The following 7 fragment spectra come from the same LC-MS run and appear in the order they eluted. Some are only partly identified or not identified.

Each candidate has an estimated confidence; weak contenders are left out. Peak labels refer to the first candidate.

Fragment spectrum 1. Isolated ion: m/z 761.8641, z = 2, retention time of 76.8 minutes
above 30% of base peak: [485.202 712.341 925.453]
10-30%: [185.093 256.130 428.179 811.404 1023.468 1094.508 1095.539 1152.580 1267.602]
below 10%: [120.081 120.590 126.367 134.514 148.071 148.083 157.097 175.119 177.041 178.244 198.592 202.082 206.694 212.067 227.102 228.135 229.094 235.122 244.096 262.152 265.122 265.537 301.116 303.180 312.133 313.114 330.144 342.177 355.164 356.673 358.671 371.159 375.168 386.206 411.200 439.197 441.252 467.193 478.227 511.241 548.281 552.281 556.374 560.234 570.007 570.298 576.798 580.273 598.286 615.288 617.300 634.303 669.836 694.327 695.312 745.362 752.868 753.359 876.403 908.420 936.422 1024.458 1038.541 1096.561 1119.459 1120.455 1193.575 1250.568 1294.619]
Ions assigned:
| m/z | ion |
|---|---|
| 175.12 | y1 +R |
| 262.15 | y2 +S |
| 478.23 | y4 +SE |
| 615.29 | y5 +H |
| 712.34 | y6 +P |
| 925.45 | y8 +NV |
| 1038.54 | y9 +I |
| 548.28 | y10²⁺ +G |
| 1152.58 | y11 +G |
| 576.80 | y11²⁺ |
| 1267.60 | y12 +D |
| 634.30 | y12²⁺ |
| 669.84 | y13²⁺ +A |
| 185.09 | b2 +[Formyl]-GV |
| 256.13 | b3 +A |
| 371.16 | b4 +D |
| 428.18 | b5 +G |
| 485.20 | b6 +G |
| 598.29 | b7 +I |
| 811.40 | b9 +NV |
| 908.42 | y8-NH3 |
| 1250.57 | y12-NH3 |
| 467.19 | b6-H2O |
| 580.27 | b7-H2O |
| 694.33 | b8-H2O |
| 695.31 | b8-NH3 |
| 157.10 | a2 |
| 228.14 | a3 |
| 752.87 | precursor-H2O²⁺ |
| 753.36 | precursor-NH3²⁺ |
| 235.12 | internal PH |
| 244.10 | internal ADG |
| 301.12 | internal ADGG |
| 342.18 | internal GGIN |
Likeliest peptide: [Formyl]-GVADGGINVPHSESR (prob. 0.90)
Calculated mass: 1521.7172 Da; Mass error: -2.3 ppm; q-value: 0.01

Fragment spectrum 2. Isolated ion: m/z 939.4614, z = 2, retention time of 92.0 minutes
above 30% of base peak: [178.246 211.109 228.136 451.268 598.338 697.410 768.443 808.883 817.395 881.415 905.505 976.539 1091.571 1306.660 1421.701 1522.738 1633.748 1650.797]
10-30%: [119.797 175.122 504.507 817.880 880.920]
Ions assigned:
| m/z | ion |
|---|---|
| 175.12 | y1 +R |
| 451.27 | y3 +YL |
| 598.34 | y4 +F |
| 697.41 | y5 +V |
| 768.44 | y6 +A |
| 905.51 | y7 +H |
| 976.54 | y8 +A |
| 1091.57 | y9 +N[Deamidated] |
| 1306.66 | y11 +SQ |
| 1421.70 | y12 +D |
| 1522.74 | y13 +T |
| 1650.80 | y14 +Q |
| 228.14 | b2 +VQ |
| 1633.75 | y14-NH3 |
| 817.40 | y14-NH3²⁺ |
| 880.92 | y15-H2O²⁺ |
| 881.42 | y15-NH3²⁺ |
| 211.11 | b2-NH3 |
Likeliest peptide: VQQTDSQN[Deamidated]AHAVFYLR (prob. 0.99)
Calculated mass: 1876.9068 Da; Mass error: +0.8 ppm; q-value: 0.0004

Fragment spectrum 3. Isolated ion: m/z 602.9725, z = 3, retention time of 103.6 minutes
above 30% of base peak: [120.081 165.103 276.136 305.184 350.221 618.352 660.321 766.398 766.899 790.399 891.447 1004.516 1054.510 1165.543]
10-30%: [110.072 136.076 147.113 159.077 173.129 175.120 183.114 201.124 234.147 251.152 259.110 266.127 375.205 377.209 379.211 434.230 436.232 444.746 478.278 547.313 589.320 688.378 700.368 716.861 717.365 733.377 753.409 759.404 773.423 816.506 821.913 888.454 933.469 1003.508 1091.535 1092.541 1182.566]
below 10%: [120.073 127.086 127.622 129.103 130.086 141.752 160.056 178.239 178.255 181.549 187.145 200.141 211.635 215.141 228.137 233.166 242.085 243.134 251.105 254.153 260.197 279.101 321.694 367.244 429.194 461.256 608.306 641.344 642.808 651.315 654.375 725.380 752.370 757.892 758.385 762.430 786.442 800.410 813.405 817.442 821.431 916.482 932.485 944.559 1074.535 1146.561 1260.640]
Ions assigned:
| m/z | ion |
|---|---|
| 147.11 | y1 +K |
| 234.15 | y2 +S |
| 305.18 | y3 +A |
| 434.23 | y4 +E |
| 547.31 | y5 +L |
| 618.35 | y6 +A |
| 733.38 | y7 +N[Deamidated] |
| 790.40 | y8 +G |
| 891.45 | y9 +T |
| 1054.51 | y10 +Y |
| 1182.57 | y11 +Q |
| 660.32 | y12²⁺ +H |
| 716.86 | y13²⁺ +L |
| 766.40 | y14²⁺ +V |
| 276.14 | b2 +FQ |
| 375.21 | b3 +V |
| 753.41 | b6 +LHQ |
| 377.21 | b6²⁺ |
| 916.48 | b7 +Y |
| 1074.54 | b9 +TG |
| 129.10 | y1-H2O |
| 130.09 | y1-NH3 |
| 1165.54 | y11-NH3 |
| 651.32 | y12-H2O²⁺ |
| 821.91 | y15-NH3²⁺ |
| 259.11 | b2-NH3 |
| 159.08 | internal TG |
| 200.14 | internal QV-CO |
| 215.14 | internal LE-CO |
| 228.14 | internal QV |
| 243.13 | internal LE |
| 251.15 | internal LH |
| 266.13 | internal HQ |
| 350.22 | internal VLH |
| 379.21 | internal LHQ |
| 429.19 | internal HQY |
| 478.28 | internal QVLH |
| 110.07 | immonium H |
| 120.08 | immonium F |
| 136.08 | immonium Y |
| 717.37 | y13²⁺+i |
| 766.90 | y14²⁺+i |
Likeliest peptide: FQVLHQYTGN[Deamidated]ALEASK (prob. 0.99)
Calculated mass: 1805.8948 Da; Mass error: +0.5 ppm; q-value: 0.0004

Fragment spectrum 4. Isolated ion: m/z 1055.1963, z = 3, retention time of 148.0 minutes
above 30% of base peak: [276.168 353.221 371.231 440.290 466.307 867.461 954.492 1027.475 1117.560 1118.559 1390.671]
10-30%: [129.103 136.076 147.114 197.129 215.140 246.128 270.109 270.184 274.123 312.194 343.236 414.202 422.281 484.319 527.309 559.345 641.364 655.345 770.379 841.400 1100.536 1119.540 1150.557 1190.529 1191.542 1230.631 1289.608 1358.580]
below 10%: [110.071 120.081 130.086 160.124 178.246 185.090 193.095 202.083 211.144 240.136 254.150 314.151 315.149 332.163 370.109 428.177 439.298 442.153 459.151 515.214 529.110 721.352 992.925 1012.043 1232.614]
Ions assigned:
| m/z | ion |
|---|---|
| 147.11 | y1 +K |
| 343.24 | y3 +PV |
| 440.29 | y4 +P |
| 641.36 | y6 +NS |
| 867.46 | y8 +PE |
| 954.49 | y9 +S |
| 1117.56 | y10 +Y |
| 1230.63 | y11 +L |
| 1390.67 | y12 +C[Carbamidomethyl] |
| 270.18 | b3 +GVL |
| 371.23 | b4 +T |
| 484.32 | b5 +I |
| 130.09 | y1-NH3 |
| 422.28 | y4-H2O |
| 1100.54 | y10-NH3 |
| 353.22 | b4-H2O |
| 466.31 | b5-H2O |
| 129.10 | a2 |
| 197.13 | internal PV |
| 202.08 | internal NS |
| 211.14 | internal IP |
| 215.14 | internal LT |
| 246.13 | internal C[Carbamidomethyl]L-CO |
| 274.12 | internal C[Carbamidomethyl]L |
| 312.19 | internal TIP |
| 414.20 | internal PSTQ |
| 428.18 | internal SPEN |
| 655.35 | internal PSTQLQ |
| 136.08 | immonium Y |
| 1118.56 | y10+i |
Likeliest peptide: GVLTIPSTQLQDAGEYVC[Carbamidomethyl]LYSPENSPPVK with an M+1 precursor (prob. 0.90)
Calculated mass: 3161.5591 Da; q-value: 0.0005

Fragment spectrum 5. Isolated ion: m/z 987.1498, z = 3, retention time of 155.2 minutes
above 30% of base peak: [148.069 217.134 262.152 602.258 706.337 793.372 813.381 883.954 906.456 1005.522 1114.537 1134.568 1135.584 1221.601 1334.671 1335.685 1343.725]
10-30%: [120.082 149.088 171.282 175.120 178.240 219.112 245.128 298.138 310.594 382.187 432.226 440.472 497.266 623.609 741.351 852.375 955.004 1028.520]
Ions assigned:
| m/z | ion |
|---|---|
| 175.12 | y1 +R |
| 262.15 | y2 +S |
| 706.34 | y6 |
| 793.37 | y7 +S |
| 906.46 | y8 +I |
| 1005.52 | y9 +V |
| 1134.57 | y10 +E |
| 1221.60 | y11 +S |
| 1334.67 | y12 +L |
| 602.26 | b5 |
| 245.13 | y2-NH3 |
| 298.14 | internal PAE |
| 120.08 | immonium F |
| 1335.69 | y12+i |
Likeliest peptide: TTHFDPTLNSPAENVLSEVISSEIDSR with an M+1 precursor (prob. 0.85)
Calculated mass: 2957.4254 Da; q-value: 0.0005

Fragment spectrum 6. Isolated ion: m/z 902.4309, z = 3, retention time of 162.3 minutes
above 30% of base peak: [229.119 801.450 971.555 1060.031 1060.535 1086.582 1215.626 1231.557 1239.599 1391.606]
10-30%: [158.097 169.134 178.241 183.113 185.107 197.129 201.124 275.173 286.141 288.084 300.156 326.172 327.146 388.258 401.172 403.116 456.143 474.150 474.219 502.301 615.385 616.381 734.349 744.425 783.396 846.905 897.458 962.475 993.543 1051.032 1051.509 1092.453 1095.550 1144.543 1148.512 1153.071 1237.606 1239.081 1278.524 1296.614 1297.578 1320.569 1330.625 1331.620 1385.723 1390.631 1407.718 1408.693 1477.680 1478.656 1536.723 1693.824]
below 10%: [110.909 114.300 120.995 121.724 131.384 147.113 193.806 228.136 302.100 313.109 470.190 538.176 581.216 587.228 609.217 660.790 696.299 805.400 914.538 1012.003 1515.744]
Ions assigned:
| m/z | ion |
|---|---|
| 147.11 | y1 +K |
| 275.17 | y3 +GA |
| 388.26 | y4 +L |
| 502.30 | y5 +N |
| 615.39 | y6 +L |
| 744.43 | y7 +E |
| 801.45 | y8 +G |
| 914.54 | y9 +L |
| 971.56 | y10 +G |
| 1086.58 | y11 +D |
| 1215.63 | y12 +E |
| 1385.72 | y14 +AV |
| 897.46 | y18²⁺ |
| 1060.03 | y21²⁺ +PVE |
| 1095.55 | y22²⁺ +A |
| 1153.07 | y23²⁺ +D |
| 1239.08 | y25²⁺ +GD |
| 1296.61 | y26²⁺ +D |
| 229.12 | b2 +ID |
| 286.14 | b3 +G |
| 401.17 | b4 +D |
| 587.23 | b6 +DA |
| 1320.57 | b13 |
| 1391.61 | b14 +A |
| 1051.03 | y21-H2O²⁺ |
| 1051.51 | y21-NH3²⁺ |
| 1144.54 | y23-NH3²⁺ |
| 201.12 | a2 |
| 169.13 | internal PV-CO |
| 197.13 | internal PV |
| 228.14 | internal LN |
| 288.08 | internal DGD |
| 300.16 | internal AVE |
| 302.10 | internal DDA |
| 326.17 | internal PVE |
| 1060.54 | y21²⁺+i |
Likeliest peptide: IDGDDAPVETGVEAVEDGLGELNLGAK and a sodium ion in place of a proton (+21.982 Da), position not fixed by the fragments (prob. 0.90)

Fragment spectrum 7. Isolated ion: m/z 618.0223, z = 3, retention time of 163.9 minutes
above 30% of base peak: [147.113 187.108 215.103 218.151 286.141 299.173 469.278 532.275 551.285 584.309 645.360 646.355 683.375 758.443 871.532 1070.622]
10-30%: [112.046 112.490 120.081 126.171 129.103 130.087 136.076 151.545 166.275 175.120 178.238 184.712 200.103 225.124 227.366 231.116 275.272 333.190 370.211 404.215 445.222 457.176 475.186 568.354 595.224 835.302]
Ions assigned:
| m/z | ion |
|---|---|
| 147.11 | y1 +K |
| 532.28 | y5 |
| 645.36 | y6 +L |
| 758.44 | y7 +L |
| 871.53 | y8 +I |
| 1070.62 | y10 +AQ |
| 215.10 | b2 +DV |
| 286.14 | b3 +A |
| 584.31 | b6 +VQA |
| 683.38 | b7 +V |
| 129.10 | y1-H2O |
| 130.09 | y1-NH3 |
| 187.11 | a2 |
| 200.10 | internal QA |
| 299.17 | internal AVQ |
| 370.21 | internal AVQA |
Likeliest peptide: DVAVQAVVAQILLN[Deamidated]AAQK (prob. 0.80); DVAVQAVVAQILLNAAQ[Deamidated]K (prob. 0.15)

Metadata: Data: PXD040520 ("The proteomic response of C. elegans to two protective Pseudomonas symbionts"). Species of origin: Caenorhabditis elegans. The sample: material: whole body; genotype: wild type; treatment: Pseudomonas lurida MYb11; time: 12 h post L4 (young adult); medium: peptone-free medium plates. Enzyme used for proteolysis: trypsin. Mass spectrometer Orbitrap Fusion Lumos, fragmentation HCD.